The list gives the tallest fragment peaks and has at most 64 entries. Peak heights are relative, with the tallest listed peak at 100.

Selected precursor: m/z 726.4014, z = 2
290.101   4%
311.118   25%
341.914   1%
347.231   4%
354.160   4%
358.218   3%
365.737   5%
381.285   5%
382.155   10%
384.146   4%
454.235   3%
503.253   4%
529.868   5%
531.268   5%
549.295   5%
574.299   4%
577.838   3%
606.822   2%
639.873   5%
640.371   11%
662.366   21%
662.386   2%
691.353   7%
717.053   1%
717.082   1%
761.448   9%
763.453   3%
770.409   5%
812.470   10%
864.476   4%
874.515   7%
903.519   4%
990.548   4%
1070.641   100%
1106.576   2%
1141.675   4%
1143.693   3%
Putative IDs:
  [Acetyl]-MHAPVLVLSDSLK [0.99]
Calculated mass: 1450.7854 Da
Mass error: +2.0 ppm
Neutral mass: 1450.788 Da
Order not fixed by the main ion series: P4-V5, S11-K13
Assignments: 290.10 (internal SDS) | 311.12 (b2) | 347.23 (y3) | 354.16 (a3) | 382.16 (b3) | 531.27 (y5-H2O) | 549.30 (y5) | 639.87 (y12++) | 662.37 (y6) | 691.35 (b6) | 761.45 (y7) | 874.52 (y8) | 903.52 (b8) | 990.55 (b9) | 1070.64 (y10) | 1141.68 (y11)

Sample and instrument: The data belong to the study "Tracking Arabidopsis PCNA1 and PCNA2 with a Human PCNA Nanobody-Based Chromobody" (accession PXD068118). The sample originates from Arabidopsis thaliana. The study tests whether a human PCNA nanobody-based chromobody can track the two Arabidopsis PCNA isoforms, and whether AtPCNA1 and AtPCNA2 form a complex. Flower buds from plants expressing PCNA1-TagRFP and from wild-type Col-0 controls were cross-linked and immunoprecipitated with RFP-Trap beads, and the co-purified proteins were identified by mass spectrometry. Sample details: material: flower buds; genotype: pPCNA1-PCNA1-TagRFP expressing; treatment: pull-down with RFP-Trap; extract: formaldehyde cross-linked RFP-Trap immunoprecipitate. Digestion of the proteins employed trypsin. The instrument in this experiment was timsTOF Pro 2.